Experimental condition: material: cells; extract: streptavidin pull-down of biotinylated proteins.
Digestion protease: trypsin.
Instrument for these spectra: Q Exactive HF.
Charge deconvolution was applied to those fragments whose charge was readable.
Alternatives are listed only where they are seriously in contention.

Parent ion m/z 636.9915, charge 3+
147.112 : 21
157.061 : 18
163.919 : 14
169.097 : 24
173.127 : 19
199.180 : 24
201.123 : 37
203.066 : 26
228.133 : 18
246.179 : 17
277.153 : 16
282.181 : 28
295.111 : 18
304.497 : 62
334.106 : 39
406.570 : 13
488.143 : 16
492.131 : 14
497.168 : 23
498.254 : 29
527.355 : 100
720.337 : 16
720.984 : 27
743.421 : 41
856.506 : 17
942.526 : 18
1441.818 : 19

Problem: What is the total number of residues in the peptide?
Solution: 17 residues long.

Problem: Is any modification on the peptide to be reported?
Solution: The answer is no.

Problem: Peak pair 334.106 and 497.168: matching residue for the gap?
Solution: The gap amounts to 163.062; the matching residue is tyrosine (Y) at residue mass 163.063.

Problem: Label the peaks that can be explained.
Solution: y1 (147.112), b2 (203.066), y2 (246.179), int. PAI (282.181), b3 (334.106), b4 (497.168), y5 (527.355), y7 (743.421), y8 (856.506)

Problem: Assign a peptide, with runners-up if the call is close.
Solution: SDMYILNESLTDPAIVK (confidence 99%)

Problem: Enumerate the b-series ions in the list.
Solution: b2, b3 and b4.

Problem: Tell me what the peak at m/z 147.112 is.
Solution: The signal at m/z 147.112 is annotated y1: the last residue (K), charge 1+.